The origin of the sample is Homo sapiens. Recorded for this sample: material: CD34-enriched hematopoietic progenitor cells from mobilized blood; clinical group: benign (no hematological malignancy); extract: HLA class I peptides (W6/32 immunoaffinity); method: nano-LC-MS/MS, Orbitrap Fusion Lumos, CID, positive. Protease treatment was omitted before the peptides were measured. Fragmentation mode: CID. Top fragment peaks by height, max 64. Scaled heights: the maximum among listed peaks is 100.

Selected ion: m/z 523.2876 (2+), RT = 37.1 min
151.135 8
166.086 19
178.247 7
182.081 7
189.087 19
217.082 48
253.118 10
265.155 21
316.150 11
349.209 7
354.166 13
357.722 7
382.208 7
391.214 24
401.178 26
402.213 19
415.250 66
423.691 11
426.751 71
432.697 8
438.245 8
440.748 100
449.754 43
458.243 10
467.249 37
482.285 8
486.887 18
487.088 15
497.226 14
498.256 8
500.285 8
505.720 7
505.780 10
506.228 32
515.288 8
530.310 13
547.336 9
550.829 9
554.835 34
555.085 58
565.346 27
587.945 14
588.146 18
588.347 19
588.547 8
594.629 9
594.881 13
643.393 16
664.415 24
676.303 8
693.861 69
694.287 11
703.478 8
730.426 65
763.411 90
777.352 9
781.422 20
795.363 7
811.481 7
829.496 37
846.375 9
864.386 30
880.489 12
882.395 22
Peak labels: 166.086 = y_1 +F, 265.155 = y_2 +V, 402.213 = y_3 +H, 530.310 = y_4 +K, 643.393 = y_5 +L, 730.426 = y_6 +S, 829.496 = y_7 +V, 415.250 = y_7 2+, 217.082 = b_2 +SE, 316.150 = b_3 +V, 781.422 = b_7, 391.214 = b_7 2+, 880.489 = b_8 +V, 440.748 = b_8 2+, 811.481 = y_7-H2O, 498.256 = b_5-H2O, 763.411 = b_7-H2O, 382.208 = b_7-H2O 2+, 189.087 = a_2
Proposed peptide: SEVSLKHVF - very strong
Modifications: none
Bond coverage: 7 of 8
Taxon: Homo sapiens
Order not shown by the fragments: S1-E2